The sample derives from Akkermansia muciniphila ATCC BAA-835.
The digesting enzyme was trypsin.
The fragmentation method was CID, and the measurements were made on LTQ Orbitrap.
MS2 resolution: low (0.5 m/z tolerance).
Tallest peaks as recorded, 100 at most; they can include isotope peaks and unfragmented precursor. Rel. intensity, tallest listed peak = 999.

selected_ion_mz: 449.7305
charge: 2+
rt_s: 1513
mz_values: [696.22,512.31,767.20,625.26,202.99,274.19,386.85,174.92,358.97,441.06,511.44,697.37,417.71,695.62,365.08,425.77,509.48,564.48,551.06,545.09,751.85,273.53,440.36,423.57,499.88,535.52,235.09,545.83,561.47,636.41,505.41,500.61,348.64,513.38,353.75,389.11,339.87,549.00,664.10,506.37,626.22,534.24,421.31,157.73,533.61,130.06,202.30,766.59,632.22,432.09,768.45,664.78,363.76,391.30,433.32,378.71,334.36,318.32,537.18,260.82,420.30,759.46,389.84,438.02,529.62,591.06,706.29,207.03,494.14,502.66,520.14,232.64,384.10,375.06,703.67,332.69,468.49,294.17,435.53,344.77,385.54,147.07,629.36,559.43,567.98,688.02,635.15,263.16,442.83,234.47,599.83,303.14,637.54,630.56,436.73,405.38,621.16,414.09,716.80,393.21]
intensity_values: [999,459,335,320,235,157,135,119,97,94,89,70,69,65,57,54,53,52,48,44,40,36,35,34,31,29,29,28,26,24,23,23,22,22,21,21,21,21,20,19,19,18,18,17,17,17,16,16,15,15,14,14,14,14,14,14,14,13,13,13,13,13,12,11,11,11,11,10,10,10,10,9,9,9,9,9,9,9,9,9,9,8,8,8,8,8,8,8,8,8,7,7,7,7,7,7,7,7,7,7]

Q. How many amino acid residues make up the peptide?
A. 8 amino acid residues.

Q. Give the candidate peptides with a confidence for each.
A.
#1 MAAIFAM[+15.9949]K (99%)

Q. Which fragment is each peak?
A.
696.22 y6
512.31 y4
767.20 y7
625.26 y5
202.99 b2
274.19 b3
386.85 b4
174.92 a2
697.37 y6 M+1
365.08 y3
348.64 y6++
513.38 y4 M+1
626.22 y5 M+1

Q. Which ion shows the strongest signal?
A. m/z 696.22 is due to y6, that is, the last 6 residues (AIFAMK), charge 1+.

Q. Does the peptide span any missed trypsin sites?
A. No missed cleavages.

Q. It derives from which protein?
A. Elongation factor G (fusA, B2UMU2), residues 606 to 613.

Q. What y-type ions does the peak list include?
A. y3, y4, y5, y6 and y7.